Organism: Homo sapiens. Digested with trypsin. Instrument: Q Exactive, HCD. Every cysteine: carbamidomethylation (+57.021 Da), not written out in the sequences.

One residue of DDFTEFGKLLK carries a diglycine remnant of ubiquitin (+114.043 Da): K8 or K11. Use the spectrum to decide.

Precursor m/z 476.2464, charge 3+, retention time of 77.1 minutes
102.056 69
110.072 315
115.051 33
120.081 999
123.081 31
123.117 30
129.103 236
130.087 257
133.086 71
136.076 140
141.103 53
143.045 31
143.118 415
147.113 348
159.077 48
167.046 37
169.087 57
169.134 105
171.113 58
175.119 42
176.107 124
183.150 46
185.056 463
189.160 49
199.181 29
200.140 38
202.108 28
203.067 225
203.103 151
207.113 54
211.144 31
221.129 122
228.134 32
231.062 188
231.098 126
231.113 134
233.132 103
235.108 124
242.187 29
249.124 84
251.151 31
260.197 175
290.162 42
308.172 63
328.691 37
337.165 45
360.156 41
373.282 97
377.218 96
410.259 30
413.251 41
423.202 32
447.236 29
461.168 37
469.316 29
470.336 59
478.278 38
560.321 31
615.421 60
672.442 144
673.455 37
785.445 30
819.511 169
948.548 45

The signal assigned to y1 at 147.113, y2 at 260.197 and y3 at 373.282 is compatible with K8 and not with K11. The site is K8, and the peptide is written DDFTEFGK(+114.04)LLK.

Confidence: 0.99
Peak assignments:
y1 147.113
y2 260.197
y3 373.282
y4 615.421
y5 672.442
y6 819.511
y6++ 410.259
y7 948.548
b2 231.062
y1-H2O 129.103
y1-NH3 130.087
y2-H2O 242.187
b4-H2O 461.168
a2 203.067
GK(+114.04)L internal 413.251
FGK(+114.04) internal 447.236
K(+114.04)LL internal 469.316
FGK(+114.04)L internal 560.321
Imm-E 102.056
Imm-F 120.081